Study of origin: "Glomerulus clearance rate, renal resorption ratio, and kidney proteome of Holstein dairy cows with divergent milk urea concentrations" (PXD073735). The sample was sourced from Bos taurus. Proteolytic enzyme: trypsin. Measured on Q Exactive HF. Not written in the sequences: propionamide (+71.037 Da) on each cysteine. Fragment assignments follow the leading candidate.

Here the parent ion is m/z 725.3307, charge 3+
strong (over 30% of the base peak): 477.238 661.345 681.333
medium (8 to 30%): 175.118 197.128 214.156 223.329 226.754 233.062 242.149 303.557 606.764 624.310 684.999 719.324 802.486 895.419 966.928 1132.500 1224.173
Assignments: 175.12 y1 +R | 477.24 y5 | 624.31 y6 +F | 681.33 y7 +G | 895.42 y9 +DV | 966.93 y17^2+ | 242.15 b2 +QL | 214.16 a2 | 719.32 precursor-H2O^3+
Interpretation: QLEEFKENNM(ox)DVGFGSGTR (prob. 90%)
Modifications: oxidation on M10 | Monoisotopic mass: 2172.9746 Da | Mass error: -2.0 ppm | Share of listed intensity explained: 58% | Bond coverage: 6 of 18 | Neutral mass: 2172.970 Da | Specificity: one end was not made by the enzyme